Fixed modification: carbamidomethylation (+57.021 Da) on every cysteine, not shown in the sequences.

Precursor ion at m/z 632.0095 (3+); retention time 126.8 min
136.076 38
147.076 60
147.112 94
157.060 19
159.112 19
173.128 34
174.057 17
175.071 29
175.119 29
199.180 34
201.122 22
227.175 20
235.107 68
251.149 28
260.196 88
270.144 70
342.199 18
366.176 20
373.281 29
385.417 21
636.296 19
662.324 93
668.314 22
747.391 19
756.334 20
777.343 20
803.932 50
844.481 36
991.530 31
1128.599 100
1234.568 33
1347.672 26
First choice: SSLLDLHHFDQEVILK
P(correct): 99%
Modified residues: none
Elemental formula: C86H136N22O26
Calculated mass: 1892.9996 Da
Precursor error: +3.7 ppm
Cleavages seen: 8 of 15
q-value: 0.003
Precursor neutral mass: 1893.007 Da
Marked peaks: a2 147.076, y1 147.112, b2-H2O 157.060, int SL-CO 173.128, b2 175.071, int LL-CO 199.180, int SL 201.122, int LL 227.175, int LH 251.149, y2 260.196, b3-H2O 270.144, int LLD 342.199, int DLH 366.176, y3 373.281, y12^2+ 747.391, y13^2+ 803.932, y7 844.481, y9 1128.599

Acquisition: Proteins were subjected to digestion with trypsin. Acquisition instrument: Q Exactive Plus.